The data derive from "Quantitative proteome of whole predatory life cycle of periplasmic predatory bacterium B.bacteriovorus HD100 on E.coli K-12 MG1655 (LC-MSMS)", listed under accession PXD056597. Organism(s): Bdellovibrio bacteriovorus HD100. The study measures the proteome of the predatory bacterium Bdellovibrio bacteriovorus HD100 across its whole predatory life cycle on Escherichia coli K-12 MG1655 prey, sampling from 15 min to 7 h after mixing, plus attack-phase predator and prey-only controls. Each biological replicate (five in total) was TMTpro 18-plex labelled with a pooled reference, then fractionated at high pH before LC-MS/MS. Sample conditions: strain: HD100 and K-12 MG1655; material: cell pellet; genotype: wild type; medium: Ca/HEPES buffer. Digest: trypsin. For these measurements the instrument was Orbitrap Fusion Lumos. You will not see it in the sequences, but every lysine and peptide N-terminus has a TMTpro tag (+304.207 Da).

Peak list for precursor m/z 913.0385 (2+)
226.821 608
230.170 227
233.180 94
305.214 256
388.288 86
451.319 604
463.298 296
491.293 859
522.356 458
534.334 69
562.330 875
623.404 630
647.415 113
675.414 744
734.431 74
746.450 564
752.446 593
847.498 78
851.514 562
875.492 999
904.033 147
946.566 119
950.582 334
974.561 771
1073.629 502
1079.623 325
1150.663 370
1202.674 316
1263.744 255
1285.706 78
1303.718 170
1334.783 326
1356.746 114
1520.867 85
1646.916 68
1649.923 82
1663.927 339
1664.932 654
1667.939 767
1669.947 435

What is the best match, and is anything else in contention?
WALAEVVETAK
Match confidence: 0.99

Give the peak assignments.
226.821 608 ?
230.170 227 ?
233.180 94 ?
305.214 256 whole tag
388.288 86 ?
451.319 604 y1
463.298 296 a1
491.293 859 b1
522.356 458 y2
534.334 69 a2
562.330 875 b2
623.404 630 y3
647.415 113 a3
675.414 744 b3
734.431 74 y4-H2O
746.450 564 b4
752.446 593 y4
847.498 78 a5
851.514 562 y5
875.492 999 b5
904.033 147 precursor-H2O 2+
946.566 119 a6
950.582 334 y6
974.561 771 b6
1073.629 502 b7
1079.623 325 y7
1150.663 370 y8
1202.674 316 b8
1263.744 255 y9
1285.706 78 b9-H2O
1303.718 170 b9
1334.783 326 y10
1356.746 114 b10-H2O
1520.867 85 ?
1646.916 68 ?
1649.923 82 ?
1663.927 339 ?
1664.932 654 ?
1667.939 767 ?
1669.947 435 ?

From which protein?
Small ribosomal subunit protein uS17 (rpsQ, Q6MJ23), residues 78 to 88.

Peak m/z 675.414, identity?
The signal at m/z 675.414 is annotated b3: the first 3 residues (WAL), charge 1+.